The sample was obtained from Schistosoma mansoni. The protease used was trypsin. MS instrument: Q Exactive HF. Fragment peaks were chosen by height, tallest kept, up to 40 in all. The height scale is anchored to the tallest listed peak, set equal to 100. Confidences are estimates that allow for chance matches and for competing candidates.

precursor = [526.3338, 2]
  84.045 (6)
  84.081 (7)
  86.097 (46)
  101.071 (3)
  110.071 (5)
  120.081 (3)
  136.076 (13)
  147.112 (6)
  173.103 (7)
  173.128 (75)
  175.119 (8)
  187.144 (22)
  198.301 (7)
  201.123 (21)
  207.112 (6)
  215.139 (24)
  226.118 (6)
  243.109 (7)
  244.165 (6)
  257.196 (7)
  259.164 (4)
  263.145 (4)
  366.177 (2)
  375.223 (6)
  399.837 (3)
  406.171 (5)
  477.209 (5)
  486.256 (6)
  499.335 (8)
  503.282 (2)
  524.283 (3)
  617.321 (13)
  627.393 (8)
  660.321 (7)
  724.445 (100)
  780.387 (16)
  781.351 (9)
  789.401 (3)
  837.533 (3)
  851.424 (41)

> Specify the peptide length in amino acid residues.
9 residues in total.

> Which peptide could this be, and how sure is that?
TLIPQVKPR
Certainty: almost certain

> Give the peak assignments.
[(175.12, "y1"), (499.34, "y4"), (627.39, "y5"), (724.45, "y6"), (837.53, "y7"), (215.14, "b2"), (187.14, "a2"), (226.12, "int(PQ)"), (84.05, "immonium Q-NH3"), (84.08, "immonium K-NH3"), (86.10, "immonium L/I"), (101.07, "immonium Q")]

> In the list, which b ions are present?
b2.